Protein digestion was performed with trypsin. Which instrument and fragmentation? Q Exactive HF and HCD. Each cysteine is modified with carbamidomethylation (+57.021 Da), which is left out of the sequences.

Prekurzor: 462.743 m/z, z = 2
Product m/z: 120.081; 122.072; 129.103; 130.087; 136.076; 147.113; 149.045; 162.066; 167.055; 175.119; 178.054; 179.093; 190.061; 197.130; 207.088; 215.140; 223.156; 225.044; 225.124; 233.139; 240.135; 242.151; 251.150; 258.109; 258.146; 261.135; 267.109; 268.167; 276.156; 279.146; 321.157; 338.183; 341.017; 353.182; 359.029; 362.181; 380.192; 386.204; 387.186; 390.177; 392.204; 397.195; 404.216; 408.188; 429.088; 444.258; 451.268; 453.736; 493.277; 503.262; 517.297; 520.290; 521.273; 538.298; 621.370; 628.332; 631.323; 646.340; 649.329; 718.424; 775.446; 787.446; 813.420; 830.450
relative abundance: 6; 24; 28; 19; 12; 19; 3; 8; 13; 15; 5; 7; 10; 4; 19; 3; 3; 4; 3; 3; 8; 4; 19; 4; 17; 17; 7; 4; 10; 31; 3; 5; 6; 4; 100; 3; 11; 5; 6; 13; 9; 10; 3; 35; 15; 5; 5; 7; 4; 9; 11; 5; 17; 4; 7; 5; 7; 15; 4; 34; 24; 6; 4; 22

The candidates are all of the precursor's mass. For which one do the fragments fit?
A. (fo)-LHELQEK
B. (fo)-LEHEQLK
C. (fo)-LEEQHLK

(fo)-LHELQEK, choice A. How many b and y ions does each candidate match? 10 for A, 4 for B and 2 for C.

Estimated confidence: highly likely
Matched peaks: 129.10 = y1-H2O | 130.09 = y1-NH3 | 147.11 = y1 | 251.15 = a2 | 258.15 = y2-H2O | 276.16 = y2 | 279.15 = b2 | 380.19 = a3 | 386.20 = y3-H2O | 387.19 = y3-NH3 | 390.18 = b3-H2O | 392.20 = y6^2 | 404.22 = y3 | 408.19 = b3 | 453.74 = p-H2O^2 | 493.28 = a4 | 503.26 = b4-H2O | 517.30 = y4 | 521.27 = b4 | 628.33 = y5-H2O | 631.32 = b5-H2O | 646.34 = y5 | 649.33 = b5